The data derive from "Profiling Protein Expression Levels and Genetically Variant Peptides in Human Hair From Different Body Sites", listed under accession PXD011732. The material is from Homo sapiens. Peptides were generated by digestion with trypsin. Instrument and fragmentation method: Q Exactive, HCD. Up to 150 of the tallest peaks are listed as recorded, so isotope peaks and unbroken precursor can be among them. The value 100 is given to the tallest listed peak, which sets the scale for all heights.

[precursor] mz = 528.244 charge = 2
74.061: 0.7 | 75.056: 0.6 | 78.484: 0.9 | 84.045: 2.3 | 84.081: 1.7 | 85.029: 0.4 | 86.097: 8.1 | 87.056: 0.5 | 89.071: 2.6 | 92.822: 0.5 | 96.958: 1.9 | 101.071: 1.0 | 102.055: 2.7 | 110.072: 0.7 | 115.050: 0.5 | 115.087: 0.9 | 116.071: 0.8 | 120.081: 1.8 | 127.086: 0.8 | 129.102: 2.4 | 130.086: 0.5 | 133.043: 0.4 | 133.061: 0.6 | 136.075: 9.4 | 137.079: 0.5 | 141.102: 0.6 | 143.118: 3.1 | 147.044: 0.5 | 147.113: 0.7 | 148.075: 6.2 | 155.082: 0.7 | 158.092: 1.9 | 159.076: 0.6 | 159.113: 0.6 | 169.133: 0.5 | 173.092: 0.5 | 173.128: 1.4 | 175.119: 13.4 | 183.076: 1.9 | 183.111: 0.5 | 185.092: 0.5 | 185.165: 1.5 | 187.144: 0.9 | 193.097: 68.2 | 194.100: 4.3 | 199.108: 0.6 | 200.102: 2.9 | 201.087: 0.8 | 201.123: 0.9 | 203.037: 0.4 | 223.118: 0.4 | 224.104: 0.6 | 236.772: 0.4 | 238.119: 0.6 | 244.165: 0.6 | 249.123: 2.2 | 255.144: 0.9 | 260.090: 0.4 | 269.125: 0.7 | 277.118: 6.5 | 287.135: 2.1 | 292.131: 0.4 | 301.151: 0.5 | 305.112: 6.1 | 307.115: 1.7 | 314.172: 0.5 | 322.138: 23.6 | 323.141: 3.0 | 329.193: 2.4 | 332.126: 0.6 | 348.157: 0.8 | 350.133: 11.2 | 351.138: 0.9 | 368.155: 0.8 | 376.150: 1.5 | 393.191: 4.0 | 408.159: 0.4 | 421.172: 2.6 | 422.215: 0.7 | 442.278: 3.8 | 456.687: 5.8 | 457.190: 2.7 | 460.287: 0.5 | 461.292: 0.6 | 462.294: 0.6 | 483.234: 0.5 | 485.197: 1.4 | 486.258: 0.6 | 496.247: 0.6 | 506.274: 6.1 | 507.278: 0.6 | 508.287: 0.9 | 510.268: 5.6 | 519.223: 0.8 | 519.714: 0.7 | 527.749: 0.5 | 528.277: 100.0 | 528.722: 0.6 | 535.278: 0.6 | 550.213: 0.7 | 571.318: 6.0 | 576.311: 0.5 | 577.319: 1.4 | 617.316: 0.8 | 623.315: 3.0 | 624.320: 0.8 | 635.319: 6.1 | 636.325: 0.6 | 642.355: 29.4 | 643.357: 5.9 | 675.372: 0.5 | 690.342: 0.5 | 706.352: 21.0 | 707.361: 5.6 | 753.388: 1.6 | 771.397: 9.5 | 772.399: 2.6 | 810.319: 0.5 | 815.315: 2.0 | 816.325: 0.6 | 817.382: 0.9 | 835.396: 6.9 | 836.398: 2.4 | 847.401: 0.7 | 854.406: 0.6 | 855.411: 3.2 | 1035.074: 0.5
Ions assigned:
| m/z | ion |
|---|---|
| 175.119 | y1 +R |
| 393.191 | y3 +AM[Oxidation] |
| 506.274 | y4 +L |
| 635.319 | y5 +E |
| 706.352 | y6 +A |
| 835.396 | y7 +E |
| 350.133 | b2 +[Carbamidomethyl]-YE |
| 421.172 | b3 +A |
| 550.213 | b4 +E |
| 158.092 | y1-NH3 |
| 329.193 | y3-CH4SO |
| 442.278 | y4-CH4SO |
| 571.318 | y5-CH4SO |
| 642.355 | y6-CH4SO |
| 771.397 | y7-CH4SO |
| 817.382 | y7-H2O |
| 332.126 | b2-H2O |
| 193.097 | a1 |
| 322.138 | a2 |
| 496.247 | prec-CH4SO++ |
| 173.092 | internal EA-CO |
| 183.076 | internal EA-H2O |
| 201.087 | internal EA |
| 314.172 | internal AEL |
| 84.045 | imm(E-H2O) |
| 86.097 | imm(L/I) |
| 102.055 | imm(E) |
| 136.075 | imm(Y) |
| 137.079 | imm(Y) isotope |
| 194.100 | a1 isotope |
| 323.141 | a2 isotope |
| 351.138 | b2 isotope |
| 507.278 | y4 isotope |
| 636.325 | y5 isotope |
| 643.357 | y6-CH4SO isotope |
| 707.361 | y6 isotope |
| 772.399 | y7-CH4SO isotope |
| 836.398 | y7 isotope |
Potential peptides:
#1 [Carbamidomethyl]-YEAELAM[Oxidation]R: probable
Molecular formula: C44H70N12O16S; Explained intensity: 56%; Backbone bonds with an ion: 6 of 7; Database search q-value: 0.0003; Source protein: Keratin, type I cuticular Ha2 (KRT32, Q14532); Location: 185-192; Species: Homo sapiens; Neutral mass: 1054.473 Da